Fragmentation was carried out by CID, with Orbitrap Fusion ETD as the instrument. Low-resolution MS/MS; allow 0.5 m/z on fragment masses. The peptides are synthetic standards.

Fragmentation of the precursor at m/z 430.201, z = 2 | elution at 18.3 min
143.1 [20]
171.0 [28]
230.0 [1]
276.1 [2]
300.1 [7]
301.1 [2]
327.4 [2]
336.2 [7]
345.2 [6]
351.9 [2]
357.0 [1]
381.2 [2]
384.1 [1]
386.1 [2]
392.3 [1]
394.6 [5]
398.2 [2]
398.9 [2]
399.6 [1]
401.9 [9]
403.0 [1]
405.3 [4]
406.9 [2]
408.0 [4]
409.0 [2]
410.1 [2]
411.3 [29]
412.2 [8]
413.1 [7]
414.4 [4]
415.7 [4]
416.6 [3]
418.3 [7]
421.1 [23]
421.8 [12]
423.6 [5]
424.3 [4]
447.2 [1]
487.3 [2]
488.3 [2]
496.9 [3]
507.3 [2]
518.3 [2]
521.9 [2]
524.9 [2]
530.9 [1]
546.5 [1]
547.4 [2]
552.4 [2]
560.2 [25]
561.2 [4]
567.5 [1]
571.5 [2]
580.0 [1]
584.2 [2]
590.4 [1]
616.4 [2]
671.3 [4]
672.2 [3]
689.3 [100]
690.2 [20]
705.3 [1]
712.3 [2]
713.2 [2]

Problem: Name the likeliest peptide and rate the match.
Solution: AVEFHQE [firm, 99%]

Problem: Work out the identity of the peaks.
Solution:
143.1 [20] a2
171.0 [28] b2
230.0 [1] ?
276.1 [2] ?
300.1 [7] b3
301.1 [2] ?
327.4 [2] ?
336.2 [7] ?
345.2 [6] y5^2
351.9 [2] ?
357.0 [1] ?
381.2 [2] ?
384.1 [1] ?
386.1 [2] ?
392.3 [1] ?
394.6 [5] ?
398.2 [2] ?
398.9 [2] ?
399.6 [1] ?
401.9 [9] ?
403.0 [1] ?
405.3 [4] ?
406.9 [2] ?
408.0 [4] ?
409.0 [2] ?
410.1 [2] ?
411.3 [29] ?
412.2 [8] ?
413.1 [7] y3
414.4 [4] ?
415.7 [4] ?
416.6 [3] ?
418.3 [7] ?
421.1 [23] parent-H2O^2
421.8 [12] ?
423.6 [5] ?
424.3 [4] ?
447.2 [1] ?
487.3 [2] ?
488.3 [2] ?
496.9 [3] ?
507.3 [2] ?
518.3 [2] ?
521.9 [2] ?
524.9 [2] ?
530.9 [1] ?
546.5 [1] ?
547.4 [2] ?
552.4 [2] ?
560.2 [25] y4
561.2 [4] y4+i
567.5 [1] ?
571.5 [2] ?
580.0 [1] ?
584.2 [2] ?
590.4 [1] ?
616.4 [2] ?
671.3 [4] y5-H2O
672.2 [3] ?
689.3 [100] y5
690.2 [20] y5+i
705.3 [1] ?
712.3 [2] ?
713.2 [2] ?

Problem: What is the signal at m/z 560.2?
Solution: The peak at m/z 560.2 comes from y4, that is, the last 4 residues (FHQE), charge 1+.

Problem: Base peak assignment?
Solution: Ion y5 is the peak at m/z 689.3: the last 5 residues (EFHQE), charge 1+.